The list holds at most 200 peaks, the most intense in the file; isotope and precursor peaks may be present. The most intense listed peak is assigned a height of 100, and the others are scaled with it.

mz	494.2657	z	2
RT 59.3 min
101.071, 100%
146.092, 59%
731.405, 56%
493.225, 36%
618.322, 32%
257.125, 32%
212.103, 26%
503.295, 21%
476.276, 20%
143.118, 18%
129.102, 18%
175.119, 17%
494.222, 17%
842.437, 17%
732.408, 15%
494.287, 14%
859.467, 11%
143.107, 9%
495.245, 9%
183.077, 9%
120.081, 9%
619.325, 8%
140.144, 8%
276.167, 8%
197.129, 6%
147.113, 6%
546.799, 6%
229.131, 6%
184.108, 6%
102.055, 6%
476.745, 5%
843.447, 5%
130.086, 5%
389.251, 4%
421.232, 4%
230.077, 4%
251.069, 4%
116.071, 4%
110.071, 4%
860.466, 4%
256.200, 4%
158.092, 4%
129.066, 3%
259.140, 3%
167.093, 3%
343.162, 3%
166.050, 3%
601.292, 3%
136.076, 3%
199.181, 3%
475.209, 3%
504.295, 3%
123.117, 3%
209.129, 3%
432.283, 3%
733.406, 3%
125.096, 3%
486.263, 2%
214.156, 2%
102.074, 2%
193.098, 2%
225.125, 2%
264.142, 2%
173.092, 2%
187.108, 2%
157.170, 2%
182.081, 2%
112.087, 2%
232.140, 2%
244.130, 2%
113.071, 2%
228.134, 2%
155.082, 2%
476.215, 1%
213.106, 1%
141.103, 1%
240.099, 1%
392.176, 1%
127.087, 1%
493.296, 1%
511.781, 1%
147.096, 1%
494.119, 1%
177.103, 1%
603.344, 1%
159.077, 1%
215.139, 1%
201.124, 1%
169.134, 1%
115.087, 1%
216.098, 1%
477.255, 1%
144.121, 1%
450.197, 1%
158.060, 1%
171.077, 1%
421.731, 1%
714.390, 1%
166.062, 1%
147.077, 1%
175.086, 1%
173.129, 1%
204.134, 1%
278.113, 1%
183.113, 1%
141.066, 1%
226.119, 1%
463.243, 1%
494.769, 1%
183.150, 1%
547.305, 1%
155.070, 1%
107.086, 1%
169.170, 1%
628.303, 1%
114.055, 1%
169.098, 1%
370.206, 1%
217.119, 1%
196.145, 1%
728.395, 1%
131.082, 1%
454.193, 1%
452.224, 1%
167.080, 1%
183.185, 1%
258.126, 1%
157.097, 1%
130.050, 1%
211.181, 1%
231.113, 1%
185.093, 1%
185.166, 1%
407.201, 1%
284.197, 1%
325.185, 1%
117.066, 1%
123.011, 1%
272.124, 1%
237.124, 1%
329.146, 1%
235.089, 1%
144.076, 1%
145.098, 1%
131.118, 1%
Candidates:
1) [Carbamidomethyl]-AQIDNLTR [90%]
Modified residues: carbamidomethylation on the N-terminus; Elemental formula: C40H70N14O15; Share of listed intensity explained: 48%; Backbone bonds with an ion: 7 of 7; Protein match: Desmoplakin (DSP, P15924); Species: Homo sapiens; Order taken from the database: none
Fragment assignments: a1 at 101.07; a1 13C at 102.07; imm(R-NH3) at 112.09; b1 at 129.07; y1-NH3 at 158.09; y1 at 175.12; internal-LT-H2O at 197.13; internal-LT at 215.14; internal-NL at 228.13; a2 at 229.13; internal-DN at 230.08; b2-NH3 at 240.10; b2 at 257.13; b2 13C at 258.13; y2-NH3 at 259.14; y2 at 276.17; internal-IDN at 343.16; b3 at 370.21; y3 at 389.25; y7-H2O 2+ at 421.23; y7-H2O 2+ 13C at 421.73; y4-NH3 at 486.26; y4 at 503.30; y4 13C at 504.30; y5-NH3 at 601.29; y5 at 618.32; y5 13C at 619.33; y6 at 731.41; y6 13C at 732.41; y6 13C2 at 733.41; y7-NH3 at 842.44; y7-NH3 13C at 843.45; y7 at 859.47; y7 13C at 860.47

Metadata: Organism: Homo sapiens. Sample conditions: material: skin stratum corneum (tape strip); clinical group: actinic keratosis lesion. The peptides come from proteins digested with trypsin. Data were collected with HCD fragmentation on Q Exactive.